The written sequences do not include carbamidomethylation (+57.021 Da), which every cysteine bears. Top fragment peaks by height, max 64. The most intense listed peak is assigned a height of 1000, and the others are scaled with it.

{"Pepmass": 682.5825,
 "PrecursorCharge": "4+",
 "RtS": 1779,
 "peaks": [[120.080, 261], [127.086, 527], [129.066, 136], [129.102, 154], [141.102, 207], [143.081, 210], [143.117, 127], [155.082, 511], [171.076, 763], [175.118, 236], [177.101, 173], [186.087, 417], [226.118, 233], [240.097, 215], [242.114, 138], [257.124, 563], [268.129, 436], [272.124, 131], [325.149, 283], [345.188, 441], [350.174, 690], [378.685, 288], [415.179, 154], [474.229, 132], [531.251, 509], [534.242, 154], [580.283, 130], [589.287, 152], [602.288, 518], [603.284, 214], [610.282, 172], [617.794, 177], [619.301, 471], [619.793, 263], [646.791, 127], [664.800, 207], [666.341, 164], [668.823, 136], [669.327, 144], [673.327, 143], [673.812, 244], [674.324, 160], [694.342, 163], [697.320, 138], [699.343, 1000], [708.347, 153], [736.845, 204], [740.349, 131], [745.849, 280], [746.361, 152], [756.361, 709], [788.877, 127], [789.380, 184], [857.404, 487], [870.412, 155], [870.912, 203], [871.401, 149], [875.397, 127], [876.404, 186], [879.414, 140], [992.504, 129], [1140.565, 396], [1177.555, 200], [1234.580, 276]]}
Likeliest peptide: QGAP[+15.9949]GASGDRGPP[+15.9949]GPVGPP[+15.9949]GLTGPAGEP[+15.9949]GR [30%]
Observed mass: 2726.301 Da
Ions assigned:
699.343,y7+
171.076,internal-P[+15.9949]G
756.361,y8+
350.174,y7++
257.124,b3+
127.086,internal-GP-CO
602.288,y6+
155.082,internal-GP
531.251,y5+
857.404,y9+
345.188,y3+
268.129,internal-GPP[+15.9949]
186.087,b2+
1140.565,y12+
378.685,y8++
325.149,internal-GPP[+15.9949]G
745.849,b17++
175.118,y1+
226.118,internal-GPA
240.097,b3-NH3+
143.081,internal-P[+15.9949]G-CO
736.845,b17-H2O++
870.912,b20-H2O++ isotope
610.282,b14-H2O++
870.412,b20-H2O++
534.242,b12++
879.414,b20++
242.114,internal-GAP[+15.9949]
129.066,internal-GA
474.229,y4+

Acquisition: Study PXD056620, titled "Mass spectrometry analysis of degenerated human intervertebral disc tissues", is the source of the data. Source organism: Homo sapiens. Degenerated human intervertebral disc tissues from patients undergoing surgery for low back pain were graded histologically as mild or severe degeneration. Label-free proteomics compared protein abundance between the two groups, with matched plasma also analysed. The sample was digested using trypsin. MS/MS on Q Exactive HF, fragmentation by HCD.